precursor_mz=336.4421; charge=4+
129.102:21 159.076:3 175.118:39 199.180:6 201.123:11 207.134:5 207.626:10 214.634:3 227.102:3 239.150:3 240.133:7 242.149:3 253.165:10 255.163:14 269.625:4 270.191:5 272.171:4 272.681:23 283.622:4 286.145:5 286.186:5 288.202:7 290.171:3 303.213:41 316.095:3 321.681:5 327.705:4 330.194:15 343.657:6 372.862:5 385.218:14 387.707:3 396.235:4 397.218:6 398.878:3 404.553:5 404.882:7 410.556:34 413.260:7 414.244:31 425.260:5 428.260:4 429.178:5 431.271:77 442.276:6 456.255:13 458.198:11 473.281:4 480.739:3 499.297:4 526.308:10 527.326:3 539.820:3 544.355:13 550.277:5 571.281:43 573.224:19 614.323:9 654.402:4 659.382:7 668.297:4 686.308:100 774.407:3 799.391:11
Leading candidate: LLRDADDLQKR - firm
Mods: none | Formula: C56H99N19O19 | Theoretical neutral mass: 1341.7365 Da | Mass error: +2.1 ppm | Cleavages seen: 9 of 10 | Protein: Apolipoprotein E (APOE, P02649) | Observed mass: 1341.739 Da | Residues whose order the peaks leave open: D4-A5
Fragment assignments: 175.118 y(1), 199.180 a(2), 207.626 y(3)-NH3²⁺, 242.149 internal LQ, 270.191 internal LR, 272.681 y(4)²⁺, 286.186 y(2)-NH3, 303.213 y(2), 321.681 y(5)-NH3²⁺, 330.194 y(5)²⁺, 372.862 y(9)³⁺, 385.218 internal LRD, 387.707 y(6)²⁺, 410.556 y(10)³⁺, 413.260 y(3)-H2O, 414.244 y(3)-NH3, 431.271 y(3), 456.255 internal LRDA, 458.198 internal RDAD, 480.739 y(8)²⁺, 527.326 y(4)-NH3, 544.355 y(4), 550.277 y(9)-NH3²⁺, 659.382 y(5), 774.407 y(6), 799.391 b(7)

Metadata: The sample comes from Homo sapiens. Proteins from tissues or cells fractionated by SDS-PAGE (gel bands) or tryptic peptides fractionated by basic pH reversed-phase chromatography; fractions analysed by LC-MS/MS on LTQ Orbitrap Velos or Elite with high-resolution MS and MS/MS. The peptides come from proteins digested with trypsin. For these spectra the fragmentation method was HCD.